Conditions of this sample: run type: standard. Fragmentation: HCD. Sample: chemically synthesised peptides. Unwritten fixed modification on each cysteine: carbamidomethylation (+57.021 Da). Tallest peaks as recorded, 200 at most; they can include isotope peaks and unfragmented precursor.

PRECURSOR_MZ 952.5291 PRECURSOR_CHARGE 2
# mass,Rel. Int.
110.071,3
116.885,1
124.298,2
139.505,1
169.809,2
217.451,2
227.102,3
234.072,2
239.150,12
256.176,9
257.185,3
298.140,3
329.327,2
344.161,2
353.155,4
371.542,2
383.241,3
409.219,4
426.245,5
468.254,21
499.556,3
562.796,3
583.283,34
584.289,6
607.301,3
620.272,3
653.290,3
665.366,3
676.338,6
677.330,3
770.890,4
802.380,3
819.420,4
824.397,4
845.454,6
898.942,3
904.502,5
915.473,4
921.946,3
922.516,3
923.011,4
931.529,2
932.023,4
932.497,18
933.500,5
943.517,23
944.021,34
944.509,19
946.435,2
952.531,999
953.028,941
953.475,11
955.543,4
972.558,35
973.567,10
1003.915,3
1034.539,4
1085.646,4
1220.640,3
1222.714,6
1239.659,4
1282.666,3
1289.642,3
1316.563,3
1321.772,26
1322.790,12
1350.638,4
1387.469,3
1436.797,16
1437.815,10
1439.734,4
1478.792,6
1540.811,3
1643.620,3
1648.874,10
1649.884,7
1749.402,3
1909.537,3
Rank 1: VRPDDVHLPPLPAAPGPR
Estimated confidence: 90%
Modified residues: none
Mass error: +0.4 ppm
Matched intensity: 92%
Peak identities:
imm(H)	110.071
b2-NH3	239.150
b2	256.176
y4-NH3	409.219
y4	426.245
b4	468.254
b5	583.283
b5 13C	584.289
y7	665.366
b7-NH3	802.380
b7	819.420
a8	904.502
b8-NH3	915.473
b8	932.497
b8 13C	933.500
parent-H2O²⁺	943.517
parent-NH3²⁺	944.021
parent²⁺	952.531
parent²⁺ 13C	953.028
y10-NH3	955.543
y10	972.558
y10 13C	973.567
y11	1085.646
y12	1222.714
y13	1321.772
y14	1436.797
b14	1478.792
y16	1648.874
y16 13C	1649.884